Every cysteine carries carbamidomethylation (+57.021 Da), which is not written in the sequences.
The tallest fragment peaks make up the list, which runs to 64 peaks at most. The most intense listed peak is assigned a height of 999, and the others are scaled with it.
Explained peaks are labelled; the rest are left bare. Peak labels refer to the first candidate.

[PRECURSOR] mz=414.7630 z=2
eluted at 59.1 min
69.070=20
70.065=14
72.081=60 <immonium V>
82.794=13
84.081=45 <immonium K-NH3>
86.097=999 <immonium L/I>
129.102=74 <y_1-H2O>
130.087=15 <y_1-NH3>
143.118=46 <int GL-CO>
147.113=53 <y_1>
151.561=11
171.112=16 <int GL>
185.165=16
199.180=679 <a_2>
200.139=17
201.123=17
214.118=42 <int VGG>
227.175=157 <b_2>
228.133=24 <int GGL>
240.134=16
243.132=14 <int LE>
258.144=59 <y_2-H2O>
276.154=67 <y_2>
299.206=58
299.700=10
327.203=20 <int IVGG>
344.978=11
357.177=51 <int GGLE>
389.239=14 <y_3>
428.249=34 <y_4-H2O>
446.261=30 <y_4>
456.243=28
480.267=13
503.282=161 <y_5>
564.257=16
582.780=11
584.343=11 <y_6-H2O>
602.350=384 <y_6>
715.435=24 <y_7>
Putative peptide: LIVGGLEK (prob. 99%)
Error: -0.2 ppm | Explained intensity: 92% | Bond coverage: 7 of 7 | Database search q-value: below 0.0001 | Protein match: Lysine--tRNA ligase (lysS, A0ABN3ZEX4) | Residues: 243-250 | Organism: Bacillus atrophaeus | Order not shown by the fragments: none

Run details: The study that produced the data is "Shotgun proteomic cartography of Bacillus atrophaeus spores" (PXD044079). Sample origin: Bacillus atrophaeus ATCC 9372. Experimental condition: strain: ATCC 9372; material: spores; extract: SDS-PAGE single band, trypsin digest. enzyme=trypsin. The instrument in this experiment was Q Exactive HF.